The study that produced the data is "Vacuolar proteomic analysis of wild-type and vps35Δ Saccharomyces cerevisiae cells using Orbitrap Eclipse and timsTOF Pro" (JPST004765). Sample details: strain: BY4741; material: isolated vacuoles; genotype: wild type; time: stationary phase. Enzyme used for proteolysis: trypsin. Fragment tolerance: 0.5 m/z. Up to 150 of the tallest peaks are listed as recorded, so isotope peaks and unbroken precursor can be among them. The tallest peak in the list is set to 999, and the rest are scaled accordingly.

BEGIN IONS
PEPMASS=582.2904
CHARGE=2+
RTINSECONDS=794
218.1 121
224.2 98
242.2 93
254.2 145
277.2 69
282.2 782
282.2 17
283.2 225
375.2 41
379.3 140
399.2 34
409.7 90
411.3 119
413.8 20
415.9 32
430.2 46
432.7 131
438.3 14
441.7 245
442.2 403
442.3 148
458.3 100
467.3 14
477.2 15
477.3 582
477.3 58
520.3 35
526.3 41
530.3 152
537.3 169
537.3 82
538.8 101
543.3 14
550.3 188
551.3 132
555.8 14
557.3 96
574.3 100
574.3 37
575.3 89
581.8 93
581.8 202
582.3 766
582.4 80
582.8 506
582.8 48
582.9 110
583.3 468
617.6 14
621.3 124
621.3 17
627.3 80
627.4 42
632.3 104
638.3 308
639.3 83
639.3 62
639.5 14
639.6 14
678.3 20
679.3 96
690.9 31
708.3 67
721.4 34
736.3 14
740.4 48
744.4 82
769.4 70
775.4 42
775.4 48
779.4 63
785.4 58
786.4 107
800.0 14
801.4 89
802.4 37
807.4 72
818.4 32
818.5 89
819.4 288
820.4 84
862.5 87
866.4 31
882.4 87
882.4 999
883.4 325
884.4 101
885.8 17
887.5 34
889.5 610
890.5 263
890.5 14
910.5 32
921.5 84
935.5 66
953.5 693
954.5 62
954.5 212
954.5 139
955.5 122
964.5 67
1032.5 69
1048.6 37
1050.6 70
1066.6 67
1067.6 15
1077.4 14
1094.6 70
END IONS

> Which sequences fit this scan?
PIAPFTNM[+15.9949]EK
Match probability: 99%

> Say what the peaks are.
a3 at 254.2, b3 at 282.2, b4 at 379.3, y7^2 at 441.7, y8^2 at 477.3, y4-17 at 520.3, b5 at 526.3, y4 at 537.3, y5-17 at 621.3, b6 at 627.3, y5 at 638.3, y5 13C at 639.3, y6 at 785.4, y7 at 882.4, y7 13C at 883.4, y8-18 at 935.5, y8 at 953.5, y8 13C at 954.5, y9-18 at 1048.6, y9 at 1066.6, y9 13C at 1067.6

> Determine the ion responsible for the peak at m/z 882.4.
At m/z 882.4 the ion is y7, which denotes the last 7 residues (PFTNMEK), charge 1+.